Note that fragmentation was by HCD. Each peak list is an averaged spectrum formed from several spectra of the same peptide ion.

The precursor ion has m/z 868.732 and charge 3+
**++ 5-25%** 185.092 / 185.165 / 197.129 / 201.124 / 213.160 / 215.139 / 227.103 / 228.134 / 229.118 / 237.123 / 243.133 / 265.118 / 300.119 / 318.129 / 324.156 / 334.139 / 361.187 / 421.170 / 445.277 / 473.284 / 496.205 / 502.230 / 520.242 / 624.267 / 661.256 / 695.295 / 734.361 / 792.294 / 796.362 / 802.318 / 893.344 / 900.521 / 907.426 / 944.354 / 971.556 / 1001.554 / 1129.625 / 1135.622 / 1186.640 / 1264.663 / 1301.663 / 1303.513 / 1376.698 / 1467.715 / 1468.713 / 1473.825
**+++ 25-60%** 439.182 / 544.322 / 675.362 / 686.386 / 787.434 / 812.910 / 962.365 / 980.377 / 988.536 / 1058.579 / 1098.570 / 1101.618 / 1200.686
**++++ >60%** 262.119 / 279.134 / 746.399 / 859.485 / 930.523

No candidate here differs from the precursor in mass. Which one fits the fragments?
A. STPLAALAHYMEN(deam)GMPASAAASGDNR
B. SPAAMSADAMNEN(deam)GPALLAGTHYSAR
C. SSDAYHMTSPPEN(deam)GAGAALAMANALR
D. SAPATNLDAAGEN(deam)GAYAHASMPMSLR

It is C, SSDAYHMTSPPEN(deam)GAGAALAMANALR. Matching the b and y ions to the spectrum gives 0 for A, 3 for B, 18 for C and 1 for D.

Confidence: 0.99
Matched peaks:
mz,ion
185.092,SP internal
227.103,PE internal
324.156,PPE internal
439.182,PPEN(deam) internal
473.284,y_4
496.205,PPEN(deam)G internal
544.322,y_5
661.256,b_6
675.362,y_6
746.399,y_7
792.294,b_7
802.318,b_16^2
812.910,y_17^2
859.485,y_8
893.344,b_8
930.523,y_9
962.365,b_9-H2O
980.377,b_9
1001.554,y_10
1058.579,y_11
1129.625,y_12
1186.640,y_13
1301.663,y_14
1303.513,b_12